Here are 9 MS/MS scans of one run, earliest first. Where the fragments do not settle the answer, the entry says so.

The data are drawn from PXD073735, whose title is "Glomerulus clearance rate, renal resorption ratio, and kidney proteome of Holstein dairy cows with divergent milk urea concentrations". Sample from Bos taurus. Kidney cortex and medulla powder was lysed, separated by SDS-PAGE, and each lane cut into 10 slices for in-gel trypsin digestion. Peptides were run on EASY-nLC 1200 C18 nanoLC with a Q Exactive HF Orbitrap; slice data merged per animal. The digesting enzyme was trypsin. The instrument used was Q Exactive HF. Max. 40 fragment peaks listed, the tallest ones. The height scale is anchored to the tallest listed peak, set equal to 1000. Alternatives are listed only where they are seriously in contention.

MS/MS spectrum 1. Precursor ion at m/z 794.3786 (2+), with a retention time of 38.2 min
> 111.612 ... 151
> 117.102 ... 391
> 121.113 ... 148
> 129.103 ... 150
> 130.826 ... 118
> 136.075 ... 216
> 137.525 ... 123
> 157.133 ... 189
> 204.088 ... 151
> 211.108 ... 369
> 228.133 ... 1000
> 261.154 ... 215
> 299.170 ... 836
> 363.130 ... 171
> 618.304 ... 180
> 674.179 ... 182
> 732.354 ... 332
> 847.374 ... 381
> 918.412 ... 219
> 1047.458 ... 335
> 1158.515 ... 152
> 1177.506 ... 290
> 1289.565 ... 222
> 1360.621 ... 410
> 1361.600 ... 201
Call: VQALEEAN(+0.98)NDLENK (likely, 75%) / VQALEEANN(+0.98)DLENK (unlikely, 20%)
The site of the modification is ambiguous.
Assignments for the first candidate: 129.103 [y(1)-H2O], 211.108 [b(2)-NH3], 228.133 [b(2)], 261.154 [y(2)], 299.170 [b(3)], 618.304 [y(5)], 732.354 [y(6)], 847.374 [y(7)], 918.412 [y(8)], 1047.458 [y(9)], 1289.565 [y(11)], 1360.621 [y(12)]

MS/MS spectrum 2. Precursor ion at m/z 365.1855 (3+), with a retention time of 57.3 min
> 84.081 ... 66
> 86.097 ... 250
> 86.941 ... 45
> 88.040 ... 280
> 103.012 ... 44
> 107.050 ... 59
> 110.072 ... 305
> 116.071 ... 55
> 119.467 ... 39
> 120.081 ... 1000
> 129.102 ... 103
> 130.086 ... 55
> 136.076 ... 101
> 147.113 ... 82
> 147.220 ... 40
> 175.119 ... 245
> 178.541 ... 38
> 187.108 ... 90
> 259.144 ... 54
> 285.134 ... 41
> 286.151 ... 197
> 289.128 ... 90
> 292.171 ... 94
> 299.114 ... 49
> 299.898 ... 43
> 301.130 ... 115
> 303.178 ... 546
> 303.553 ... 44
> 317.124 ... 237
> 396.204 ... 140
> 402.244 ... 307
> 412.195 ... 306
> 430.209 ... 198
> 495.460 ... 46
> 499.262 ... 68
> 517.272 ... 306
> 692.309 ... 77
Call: H(+15.99)YLFDVQR (likely, 70%)
Assignments: 86.097 [imm(L/I)], 88.040 [imm(D)], 110.072 [imm(H)], 120.081 [imm(F)], 136.076 [imm(Y)], 175.119 [y(1)], 259.144 [y(4)++], 286.151 [y(2)-NH3], 289.128 [a(2)], 299.114 [b(2)-H2O], 303.178 [y(2)], 317.124 [b(2)], 402.244 [y(3)], 412.195 [b(3)-H2O], 430.209 [b(3)], 499.262 [y(4)-H2O], 517.272 [y(4)], 692.309 [b(5)]

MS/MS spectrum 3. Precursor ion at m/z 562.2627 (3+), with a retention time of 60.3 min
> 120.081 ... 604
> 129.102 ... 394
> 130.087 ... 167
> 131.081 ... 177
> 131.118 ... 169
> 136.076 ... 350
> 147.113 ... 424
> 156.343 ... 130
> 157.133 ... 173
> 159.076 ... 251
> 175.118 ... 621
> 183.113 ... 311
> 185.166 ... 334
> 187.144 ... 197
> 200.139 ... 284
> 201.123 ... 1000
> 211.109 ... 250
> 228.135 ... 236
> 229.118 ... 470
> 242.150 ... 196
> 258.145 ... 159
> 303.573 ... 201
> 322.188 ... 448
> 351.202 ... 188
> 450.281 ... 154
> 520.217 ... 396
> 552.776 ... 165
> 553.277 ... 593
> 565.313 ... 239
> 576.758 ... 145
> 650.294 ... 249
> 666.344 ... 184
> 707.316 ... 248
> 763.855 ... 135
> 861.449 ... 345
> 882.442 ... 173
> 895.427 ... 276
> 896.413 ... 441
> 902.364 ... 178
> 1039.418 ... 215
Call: GTINFLHADC(+47.98)DKFR (probable, 85%)
Assignments: 120.081 [imm(F)], 131.081 [a(2)], 159.076 [b(2)], 175.118 [y(1)], 322.188 [y(2)], 450.281 [y(3)], 520.217 [y(8)++], 565.313 [y(4)], 576.758 [y(9)++], 650.294 [y(10)++], 707.316 [y(11)++], 763.855 [y(12)++], 902.364 [y(7)], 1039.418 [y(8)]

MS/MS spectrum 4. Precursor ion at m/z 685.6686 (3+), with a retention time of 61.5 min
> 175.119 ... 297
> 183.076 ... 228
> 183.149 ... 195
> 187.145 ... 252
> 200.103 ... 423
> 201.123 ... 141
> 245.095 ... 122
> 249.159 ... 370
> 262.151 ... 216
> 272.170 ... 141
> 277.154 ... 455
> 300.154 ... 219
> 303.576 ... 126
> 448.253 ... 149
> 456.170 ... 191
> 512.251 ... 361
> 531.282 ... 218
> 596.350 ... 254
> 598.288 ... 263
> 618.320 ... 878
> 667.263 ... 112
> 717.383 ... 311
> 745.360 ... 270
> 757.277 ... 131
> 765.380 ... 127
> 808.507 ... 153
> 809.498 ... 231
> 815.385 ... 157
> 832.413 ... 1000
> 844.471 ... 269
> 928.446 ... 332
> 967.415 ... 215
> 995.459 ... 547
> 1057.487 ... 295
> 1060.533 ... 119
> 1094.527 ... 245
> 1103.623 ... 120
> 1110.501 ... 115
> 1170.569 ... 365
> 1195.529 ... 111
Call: AAPLGPM(+15.99)PNEDIDVSNLER isolated at M+1 (likely, 80%)
Assignments: 175.119 [y(1)], 456.170 [int PNED], 512.251 [int PLGPM(+15.99)], 531.282 [y(4)], 618.320 [y(5)], 717.383 [y(6)], 815.385 [y(7)-NH3], 832.413 [y(7)], 1060.533 [y(9)]

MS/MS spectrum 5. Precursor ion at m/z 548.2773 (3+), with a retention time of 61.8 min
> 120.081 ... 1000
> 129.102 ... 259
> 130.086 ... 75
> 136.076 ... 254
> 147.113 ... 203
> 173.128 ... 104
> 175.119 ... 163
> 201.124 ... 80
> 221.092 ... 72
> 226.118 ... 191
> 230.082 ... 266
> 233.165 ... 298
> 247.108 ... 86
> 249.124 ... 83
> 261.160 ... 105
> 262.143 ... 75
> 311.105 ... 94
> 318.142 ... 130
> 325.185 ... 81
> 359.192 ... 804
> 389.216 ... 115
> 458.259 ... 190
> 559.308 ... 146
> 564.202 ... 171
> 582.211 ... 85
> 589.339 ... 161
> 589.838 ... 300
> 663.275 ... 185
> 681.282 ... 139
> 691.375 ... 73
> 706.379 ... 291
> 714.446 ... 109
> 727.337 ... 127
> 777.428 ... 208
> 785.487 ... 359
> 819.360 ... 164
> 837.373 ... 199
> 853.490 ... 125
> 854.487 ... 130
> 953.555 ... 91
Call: EEGHEVVGVFTVPDK isolated at M+1 (confident, 99%)
Assignments: 120.081 [imm(F)], 129.102 [y(1)-H2O], 130.086 [y(1)-NH3], 147.113 [y(1)], 173.128 [int TV-CO], 201.124 [int TV], 249.124 [int FT], 262.143 [y(2)], 359.192 [y(3)], 458.259 [y(4)], 559.308 [y(5)], 564.202 [b(5)-H2O], 582.211 [b(5)], 663.275 [b(6)-H2O], 681.282 [b(6)], 706.379 [y(6)], 819.360 [b(8)-H2O], 837.373 [b(8)]

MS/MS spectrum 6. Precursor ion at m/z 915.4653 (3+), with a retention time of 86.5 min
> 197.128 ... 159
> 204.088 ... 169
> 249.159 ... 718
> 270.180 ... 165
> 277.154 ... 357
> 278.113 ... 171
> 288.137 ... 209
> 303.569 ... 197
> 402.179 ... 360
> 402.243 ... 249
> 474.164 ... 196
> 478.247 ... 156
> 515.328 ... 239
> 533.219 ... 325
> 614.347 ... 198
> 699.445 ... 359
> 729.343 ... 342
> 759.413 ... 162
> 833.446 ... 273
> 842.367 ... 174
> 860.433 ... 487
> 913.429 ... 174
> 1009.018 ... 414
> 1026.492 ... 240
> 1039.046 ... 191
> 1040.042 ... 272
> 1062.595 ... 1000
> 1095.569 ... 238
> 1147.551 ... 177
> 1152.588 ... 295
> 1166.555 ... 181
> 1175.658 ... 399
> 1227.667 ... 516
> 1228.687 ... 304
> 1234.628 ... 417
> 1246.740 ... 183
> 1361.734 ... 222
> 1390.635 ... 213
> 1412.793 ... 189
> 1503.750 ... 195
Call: LYYN(+0.98)LDDTAYVGKPLVDIETEALK (possible, 55%)
Assignments: 249.159 [a(2)], 277.154 [b(2)], 614.347 [y(11)++], 1039.046 [y(19)++], 1095.569 [y(20)++], 1227.667 [y(11)], 1234.628 [y(22)++], 1412.793 [y(13)]

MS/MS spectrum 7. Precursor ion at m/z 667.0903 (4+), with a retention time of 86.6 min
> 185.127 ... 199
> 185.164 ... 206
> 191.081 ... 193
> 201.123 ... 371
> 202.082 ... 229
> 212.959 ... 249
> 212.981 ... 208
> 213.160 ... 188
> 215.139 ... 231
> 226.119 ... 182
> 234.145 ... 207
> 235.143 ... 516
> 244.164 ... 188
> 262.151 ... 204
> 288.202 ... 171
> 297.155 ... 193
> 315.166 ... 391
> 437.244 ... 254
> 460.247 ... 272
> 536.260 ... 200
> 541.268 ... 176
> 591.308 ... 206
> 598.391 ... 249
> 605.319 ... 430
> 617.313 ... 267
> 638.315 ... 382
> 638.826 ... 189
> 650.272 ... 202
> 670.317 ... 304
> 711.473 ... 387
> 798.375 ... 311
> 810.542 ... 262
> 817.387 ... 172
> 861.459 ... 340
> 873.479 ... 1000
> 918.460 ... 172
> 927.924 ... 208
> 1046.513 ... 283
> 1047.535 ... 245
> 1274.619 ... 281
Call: VKASVLIVYGDQ(+0.98)DPMGQTSFEHLK isolated at M+2 (possible, 60%) / VKASVLIVYGDQDPMGQTSFEHLK isolated at M+3 (unlikely, 20%) / VKASVLIVYGDQDPMGQ(+0.98)TSFEHLK isolated at M+2 (unlikely, 10%)
A deamidated peptide is hard to tell from a heavier isotope of the unmodified one.
Assignments for the first candidate: 598.391 [b(6)], 711.473 [b(7)], 810.542 [b(8)], 1046.513 [y(9)], 1274.619 [y(11)]

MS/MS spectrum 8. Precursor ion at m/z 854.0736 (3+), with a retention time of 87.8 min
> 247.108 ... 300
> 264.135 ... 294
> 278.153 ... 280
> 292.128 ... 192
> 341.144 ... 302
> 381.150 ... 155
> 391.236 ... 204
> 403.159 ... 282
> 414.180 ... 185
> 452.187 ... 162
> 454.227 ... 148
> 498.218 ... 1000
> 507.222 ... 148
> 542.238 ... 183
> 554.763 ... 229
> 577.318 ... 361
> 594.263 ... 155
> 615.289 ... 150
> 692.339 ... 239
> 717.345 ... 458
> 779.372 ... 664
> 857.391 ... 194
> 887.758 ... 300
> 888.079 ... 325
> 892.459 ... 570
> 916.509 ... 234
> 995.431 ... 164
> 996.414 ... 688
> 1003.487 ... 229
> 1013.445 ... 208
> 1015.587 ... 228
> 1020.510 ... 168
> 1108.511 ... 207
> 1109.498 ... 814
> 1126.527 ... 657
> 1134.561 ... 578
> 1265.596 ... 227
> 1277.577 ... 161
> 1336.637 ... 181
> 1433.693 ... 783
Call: QYQAAAHQDIPAMNQLSDWLMK isolated at M+1 (confident, 99%)
Assignments: 264.135 [a(2)], 278.153 [y(2)], 292.128 [b(2)], 381.150 [int HQD], 391.236 [y(3)], 403.159 [b(3)-NH3], 414.180 [int PAMN], 452.187 [int AHQD], 454.227 [int QDIP], 498.218 [b(9)-H2O++], 507.222 [b(9)++], 542.238 [int PAMNQ], 554.763 [b(10)-H2O++], 577.318 [y(4)], 615.289 [b(6)-H2O], 692.339 [y(5)], 717.345 [y(12)++], 779.372 [y(6)], 892.459 [y(7)], 995.431 [b(9)-H2O], 996.414 [b(9)-NH3], 1003.487 [y(8)-NH3], 1013.445 [b(9)], 1020.510 [y(8)], 1108.511 [b(10)-H2O], 1109.498 [b(10)-NH3], 1126.527 [b(10)], 1134.561 [y(9)], 1265.596 [y(10)], 1277.577 [b(12)-NH3], 1336.637 [y(11)], 1433.693 [y(12)]

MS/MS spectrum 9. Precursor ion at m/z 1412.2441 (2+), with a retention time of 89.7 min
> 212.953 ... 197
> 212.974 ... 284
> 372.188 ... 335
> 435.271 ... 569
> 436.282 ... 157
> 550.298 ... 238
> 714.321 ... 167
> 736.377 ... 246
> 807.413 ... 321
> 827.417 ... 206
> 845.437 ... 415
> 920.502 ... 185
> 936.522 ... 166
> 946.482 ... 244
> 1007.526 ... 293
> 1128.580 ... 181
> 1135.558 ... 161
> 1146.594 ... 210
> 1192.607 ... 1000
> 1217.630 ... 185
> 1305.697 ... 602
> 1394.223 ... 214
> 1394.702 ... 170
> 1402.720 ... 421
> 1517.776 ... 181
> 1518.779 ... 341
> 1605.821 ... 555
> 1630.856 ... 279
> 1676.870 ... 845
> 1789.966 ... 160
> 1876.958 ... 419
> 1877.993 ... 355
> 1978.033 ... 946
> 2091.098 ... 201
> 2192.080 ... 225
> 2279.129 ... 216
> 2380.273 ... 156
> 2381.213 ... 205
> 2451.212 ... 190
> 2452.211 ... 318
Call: KQDATSTITSIASNVIGQSLAWDFIR isolated at M+1 (confident, 99%)
Assignments: 372.188 [b(3)], 435.271 [y(3)], 550.298 [y(4)], 736.377 [y(5)], 807.413 [y(6)], 827.417 [b(8)-H2O], 845.437 [b(8)], 920.502 [y(7)], 946.482 [b(9)], 1007.526 [y(8)], 1128.580 [b(11)-H2O], 1146.594 [b(11)], 1192.607 [y(10)], 1217.630 [b(12)], 1305.697 [y(11)], 1402.720 [precursor-H2O++], 1517.776 [b(15)], 1518.779 [y(13)], 1605.821 [y(14)], 1630.856 [b(16)], 1676.870 [y(15)], 1789.966 [y(16)], 1876.958 [y(17)], 1978.033 [y(18)], 2091.098 [y(19)], 2380.273 [y(22)]